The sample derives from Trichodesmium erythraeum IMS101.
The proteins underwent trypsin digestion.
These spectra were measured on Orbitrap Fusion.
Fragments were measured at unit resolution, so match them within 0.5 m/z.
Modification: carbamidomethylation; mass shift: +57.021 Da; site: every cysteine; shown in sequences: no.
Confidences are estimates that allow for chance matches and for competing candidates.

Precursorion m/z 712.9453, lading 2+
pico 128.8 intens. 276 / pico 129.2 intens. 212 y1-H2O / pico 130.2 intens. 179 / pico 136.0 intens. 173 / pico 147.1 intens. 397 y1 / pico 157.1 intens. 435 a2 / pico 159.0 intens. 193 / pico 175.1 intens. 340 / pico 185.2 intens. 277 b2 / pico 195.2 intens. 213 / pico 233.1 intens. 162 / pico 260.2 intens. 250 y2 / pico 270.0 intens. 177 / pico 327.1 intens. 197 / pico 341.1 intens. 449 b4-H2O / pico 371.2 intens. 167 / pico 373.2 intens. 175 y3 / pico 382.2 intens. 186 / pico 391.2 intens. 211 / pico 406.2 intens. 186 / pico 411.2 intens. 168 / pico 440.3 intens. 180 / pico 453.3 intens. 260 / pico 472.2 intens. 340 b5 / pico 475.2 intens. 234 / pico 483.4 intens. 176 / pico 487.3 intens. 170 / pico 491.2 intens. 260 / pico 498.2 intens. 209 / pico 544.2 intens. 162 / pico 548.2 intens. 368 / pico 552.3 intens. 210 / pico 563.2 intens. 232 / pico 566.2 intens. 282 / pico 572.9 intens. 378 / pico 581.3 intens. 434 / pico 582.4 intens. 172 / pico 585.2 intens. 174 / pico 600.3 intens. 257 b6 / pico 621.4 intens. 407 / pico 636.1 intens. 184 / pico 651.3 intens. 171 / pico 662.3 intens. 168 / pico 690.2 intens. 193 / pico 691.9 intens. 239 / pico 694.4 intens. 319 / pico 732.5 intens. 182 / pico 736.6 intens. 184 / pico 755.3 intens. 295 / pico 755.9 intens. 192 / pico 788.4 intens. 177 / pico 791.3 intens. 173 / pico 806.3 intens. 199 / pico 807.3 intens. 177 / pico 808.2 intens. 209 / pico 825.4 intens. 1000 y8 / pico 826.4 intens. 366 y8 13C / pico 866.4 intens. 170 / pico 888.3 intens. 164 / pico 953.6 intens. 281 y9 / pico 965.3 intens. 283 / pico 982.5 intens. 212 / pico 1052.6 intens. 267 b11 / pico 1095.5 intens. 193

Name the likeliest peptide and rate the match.
1) ALSSIKPVANAIIK [99%]

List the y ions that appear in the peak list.
y1, y2, y3, y8 and y9.